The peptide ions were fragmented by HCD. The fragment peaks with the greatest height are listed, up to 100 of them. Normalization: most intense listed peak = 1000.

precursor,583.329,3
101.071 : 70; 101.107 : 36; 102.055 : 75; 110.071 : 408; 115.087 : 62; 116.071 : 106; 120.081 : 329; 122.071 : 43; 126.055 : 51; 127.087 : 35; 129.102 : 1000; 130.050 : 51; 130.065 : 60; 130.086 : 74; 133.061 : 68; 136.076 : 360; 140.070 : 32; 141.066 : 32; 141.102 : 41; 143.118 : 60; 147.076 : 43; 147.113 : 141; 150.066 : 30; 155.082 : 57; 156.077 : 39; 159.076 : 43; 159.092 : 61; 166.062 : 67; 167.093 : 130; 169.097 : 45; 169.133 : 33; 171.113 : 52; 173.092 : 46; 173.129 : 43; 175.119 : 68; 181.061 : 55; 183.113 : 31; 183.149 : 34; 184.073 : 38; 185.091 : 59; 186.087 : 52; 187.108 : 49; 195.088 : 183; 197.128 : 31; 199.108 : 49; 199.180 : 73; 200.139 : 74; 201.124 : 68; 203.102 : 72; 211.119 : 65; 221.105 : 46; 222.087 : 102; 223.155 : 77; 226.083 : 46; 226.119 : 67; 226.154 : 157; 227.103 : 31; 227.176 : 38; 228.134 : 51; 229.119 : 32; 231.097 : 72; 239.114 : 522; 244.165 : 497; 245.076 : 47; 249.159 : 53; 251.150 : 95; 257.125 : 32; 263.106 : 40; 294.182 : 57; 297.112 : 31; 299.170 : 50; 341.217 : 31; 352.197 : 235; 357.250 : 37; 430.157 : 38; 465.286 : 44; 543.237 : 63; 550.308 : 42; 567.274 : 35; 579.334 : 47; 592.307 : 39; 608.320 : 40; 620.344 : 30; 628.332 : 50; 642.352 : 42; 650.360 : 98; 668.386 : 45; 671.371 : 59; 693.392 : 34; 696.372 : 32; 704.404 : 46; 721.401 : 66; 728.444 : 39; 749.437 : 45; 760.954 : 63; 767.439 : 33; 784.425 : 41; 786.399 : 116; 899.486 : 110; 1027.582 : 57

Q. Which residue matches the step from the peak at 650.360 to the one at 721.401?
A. Observed difference: 71.041. Matching residue: alanine (A). Residue mass: 71.037.

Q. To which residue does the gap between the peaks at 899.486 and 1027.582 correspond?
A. The residue matching the gap of 128.096 is lysine (K), residue mass 128.095.

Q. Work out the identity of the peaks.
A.
101.107,imm(K)
102.055,imm(E)
110.071,imm(H)
129.102,y(1)-H2O
130.086,y(1)-NH3
147.113,y(1)
211.119,a(2)
221.105,b(2)-H2O
226.154,y(2)-H2O
239.114,b(2)
244.165,y(2)
257.125,NAA internal
299.170,INA internal
341.217,LIN internal
352.197,b(3)
357.250,y(3)
430.157,DEAN internal
465.286,b(4)
579.334,b(5)
642.352,y(12)²⁺
650.360,b(6)
671.371,y(6)
696.372,b(13)²⁺
721.401,b(7)
786.399,y(7)
899.486,y(8)
1027.582,y(9)

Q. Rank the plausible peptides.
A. THLINAAKLDEANLPK [0.99]

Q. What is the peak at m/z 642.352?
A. The ion at m/z 642.352 is y(12)²⁺, corresponding to the last 12 residues (NAAKLDEANLPK), charge 2+.